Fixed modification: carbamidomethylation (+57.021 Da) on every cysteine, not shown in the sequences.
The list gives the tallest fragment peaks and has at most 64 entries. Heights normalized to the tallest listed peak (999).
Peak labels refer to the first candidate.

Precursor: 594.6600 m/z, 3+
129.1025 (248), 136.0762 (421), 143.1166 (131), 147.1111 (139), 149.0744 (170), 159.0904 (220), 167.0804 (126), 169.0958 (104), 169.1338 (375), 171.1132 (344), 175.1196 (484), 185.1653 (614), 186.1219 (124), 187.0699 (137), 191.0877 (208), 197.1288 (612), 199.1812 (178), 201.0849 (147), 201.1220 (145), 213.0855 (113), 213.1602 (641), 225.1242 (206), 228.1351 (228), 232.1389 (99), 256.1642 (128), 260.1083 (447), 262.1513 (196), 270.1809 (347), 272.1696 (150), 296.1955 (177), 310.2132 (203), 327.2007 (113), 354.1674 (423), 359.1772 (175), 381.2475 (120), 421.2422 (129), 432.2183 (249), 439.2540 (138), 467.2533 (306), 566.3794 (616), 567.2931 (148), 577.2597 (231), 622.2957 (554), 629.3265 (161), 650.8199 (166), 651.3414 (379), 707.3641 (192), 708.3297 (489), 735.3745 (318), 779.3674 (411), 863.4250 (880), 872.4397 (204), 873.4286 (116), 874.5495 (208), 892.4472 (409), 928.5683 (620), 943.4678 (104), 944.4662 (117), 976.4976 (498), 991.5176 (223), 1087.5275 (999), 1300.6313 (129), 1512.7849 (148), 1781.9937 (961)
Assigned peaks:
- a2+, 143.1166
- b2+, 171.1132
- y1+, 175.1196
- y2+, 232.1389
- int GVV, 256.1642
- b3+, 270.1809
- int VLN, 327.2007
- y6+, 622.2957
- y13++, 650.8199
- y14++, 707.3641
- y7+, 735.3745
- y8+, 872.4397
- y9+, 943.4678
- y9+ isotope, 944.4662
- y11+, 1087.5275
- y13+, 1300.6313
- y15+, 1512.7849
Top hit: IGVVLNVGSAHIGEFGGR (near certain, 99%)
Mods: none | Formula: C79H128N24O23 | Mass error: -0.1 ppm | From protein: UDP-N-acetylmuramoyl-tripeptide--D-alanyl-D-alanine ligase (murF1, A0ABY3Z9R9) | Protein positions: 180-197 | Measured neutral mass: 1780.958 Da | Residues the ladder does not order: I1-G2, N6-V7, G8-S9, G13-G16

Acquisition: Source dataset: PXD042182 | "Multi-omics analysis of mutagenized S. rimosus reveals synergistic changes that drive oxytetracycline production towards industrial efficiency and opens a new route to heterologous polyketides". The biological source of the sample is Streptomyces rimosus subsp. rimosus. Sample conditions: material: cells. Protease: trypsin. The instrument in this experiment was Q Exactive HF. The software merged each recognised isotope cluster into one peak at charge 1.